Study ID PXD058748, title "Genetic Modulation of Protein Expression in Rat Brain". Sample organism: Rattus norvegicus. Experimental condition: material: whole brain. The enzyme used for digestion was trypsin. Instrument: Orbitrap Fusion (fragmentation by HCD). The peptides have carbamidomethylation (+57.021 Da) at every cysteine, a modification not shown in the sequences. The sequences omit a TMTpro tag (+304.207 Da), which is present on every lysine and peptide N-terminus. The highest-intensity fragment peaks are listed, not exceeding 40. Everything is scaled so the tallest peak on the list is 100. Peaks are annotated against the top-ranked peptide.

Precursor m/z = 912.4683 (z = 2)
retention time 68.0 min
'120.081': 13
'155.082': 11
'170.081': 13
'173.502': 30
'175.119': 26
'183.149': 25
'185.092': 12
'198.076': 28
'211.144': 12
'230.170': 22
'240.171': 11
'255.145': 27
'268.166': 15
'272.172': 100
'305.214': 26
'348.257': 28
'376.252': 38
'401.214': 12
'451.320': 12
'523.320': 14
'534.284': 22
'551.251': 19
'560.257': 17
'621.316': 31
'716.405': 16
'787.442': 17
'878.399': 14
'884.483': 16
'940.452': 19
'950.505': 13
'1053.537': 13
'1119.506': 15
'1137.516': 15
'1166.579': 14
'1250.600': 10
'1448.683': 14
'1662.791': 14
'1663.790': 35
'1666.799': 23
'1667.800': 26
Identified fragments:
mz,ion
120.081,immonium F
175.119,y1
255.145,y2-NH3
272.172,y2
305.214,cleaved tag
348.257,a1
376.252,b1
401.214,y3
523.320,b2
884.483,y7
940.452,b5
1053.537,b6
1448.683,y11
Call: AFCQELLQEEPR
Reliability: 99%
Mods: only the fixed ones | Formula: C73[13C]7H127N19[15N]2O25S | Calculated mass: 1822.9208 Da | Cleavages seen: 7 of 11 | Measured neutral mass: 1822.922 Da | Order taken from the database: C3-E5, L7-E9